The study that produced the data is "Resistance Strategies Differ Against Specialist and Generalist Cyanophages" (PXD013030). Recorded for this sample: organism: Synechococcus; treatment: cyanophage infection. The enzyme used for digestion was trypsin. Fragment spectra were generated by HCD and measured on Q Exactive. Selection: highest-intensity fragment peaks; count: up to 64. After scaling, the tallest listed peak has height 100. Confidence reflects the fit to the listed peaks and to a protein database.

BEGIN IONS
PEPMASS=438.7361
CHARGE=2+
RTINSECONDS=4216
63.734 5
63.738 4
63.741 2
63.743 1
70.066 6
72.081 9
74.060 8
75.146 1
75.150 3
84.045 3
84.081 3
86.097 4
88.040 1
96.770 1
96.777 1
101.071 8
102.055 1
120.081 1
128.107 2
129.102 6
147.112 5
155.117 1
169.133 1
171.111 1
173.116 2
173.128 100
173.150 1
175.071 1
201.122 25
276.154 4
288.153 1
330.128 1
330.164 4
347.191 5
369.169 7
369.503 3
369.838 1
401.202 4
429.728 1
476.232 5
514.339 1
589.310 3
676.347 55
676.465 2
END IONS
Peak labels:
147.112 y1
276.154 y2
347.191 y3
476.232 y4
589.310 y5
175.071 b2
288.153 b3
129.102 y1-H2O
330.164 y3-NH3
429.728 p-H2O++
84.045 imm E-H2O
84.081 imm K-NH3
86.097 imm L/I
102.055 imm E
Best hit: SSLLEAEK, probability 0.90
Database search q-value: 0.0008; Order not shown by the fragments: none